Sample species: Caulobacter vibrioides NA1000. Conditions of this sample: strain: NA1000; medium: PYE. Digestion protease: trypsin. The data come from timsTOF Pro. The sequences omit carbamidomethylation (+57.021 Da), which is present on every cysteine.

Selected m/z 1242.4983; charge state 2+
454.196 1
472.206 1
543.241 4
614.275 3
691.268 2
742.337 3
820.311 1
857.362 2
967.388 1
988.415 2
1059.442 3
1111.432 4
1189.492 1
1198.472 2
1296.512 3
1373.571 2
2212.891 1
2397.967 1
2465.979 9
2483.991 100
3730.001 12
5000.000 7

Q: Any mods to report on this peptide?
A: No, nothing to report.

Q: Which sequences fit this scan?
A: AAEAEAAQDMAEGGAGSFEGDHYEA - 99%

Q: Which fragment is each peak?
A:
ion	m/z
b(5)-H2O	454.196
b(5)	472.206
b(6)	543.241
b(7)	614.275
y(6)	691.268
b(8)	742.337
y(7)	820.311
b(9)	857.362
y(8)	967.388
b(10)	988.415
b(11)	1059.442
y(10)	1111.432
y(24)-NH3++	1198.472
y(13)	1296.512
b(15)	1373.571
y(22)	2212.891
precursor	2483.991

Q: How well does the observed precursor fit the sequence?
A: Computed m/z 1242.4982, giving 0.0 ppm error.

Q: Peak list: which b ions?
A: b5, b6, b7, b8, b9, b10, b11 and b15.

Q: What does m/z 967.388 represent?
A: Peak m/z 967.388 -> y(8): the last 8 residues (FEGDHYEA), charge 1+.

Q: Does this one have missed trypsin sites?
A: None.